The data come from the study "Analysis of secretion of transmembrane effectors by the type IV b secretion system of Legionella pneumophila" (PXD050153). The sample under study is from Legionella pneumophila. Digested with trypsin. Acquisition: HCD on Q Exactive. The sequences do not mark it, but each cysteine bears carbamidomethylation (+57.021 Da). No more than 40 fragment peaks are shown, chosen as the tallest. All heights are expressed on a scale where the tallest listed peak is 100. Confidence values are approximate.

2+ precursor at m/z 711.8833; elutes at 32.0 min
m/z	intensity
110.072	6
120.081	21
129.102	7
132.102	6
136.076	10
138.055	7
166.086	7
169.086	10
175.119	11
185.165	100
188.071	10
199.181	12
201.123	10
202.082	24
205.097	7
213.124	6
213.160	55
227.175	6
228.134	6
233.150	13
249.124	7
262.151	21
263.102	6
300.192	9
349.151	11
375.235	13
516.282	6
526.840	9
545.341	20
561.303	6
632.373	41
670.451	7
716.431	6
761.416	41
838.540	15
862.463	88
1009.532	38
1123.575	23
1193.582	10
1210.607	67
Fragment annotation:
- imm(F), 120.08
- y1, 175.12
- a2, 185.17
- internal LI-CO, 199.18
- internal LS, 201.12
- internal SN, 202.08
- b2, 213.16
- internal LI, 227.18
- internal FT, 249.12
- y2, 262.15
- b3, 300.19
- internal SNF, 349.15
- y3, 375.24
- y5, 545.34
- b5, 561.30
- y6, 632.37
- y7, 761.42
- y8, 862.46
- y9, 1009.53
- y10, 1123.58
- y11-NH3, 1193.58
- y11, 1210.61
Suggested sequence: VLSNFTESGLISR [99%]
PTMs: none | Formula: C62H103N17O21 | Theoretical neutral mass: 1421.7514 Da | Error: +0.4 ppm | Share of listed intensity explained: 82% | Backbone bonds with an ion: 10 of 12 | Precursor neutral mass: 1421.752 Da | Residues the ladder does not order: V1-L2, G9-L10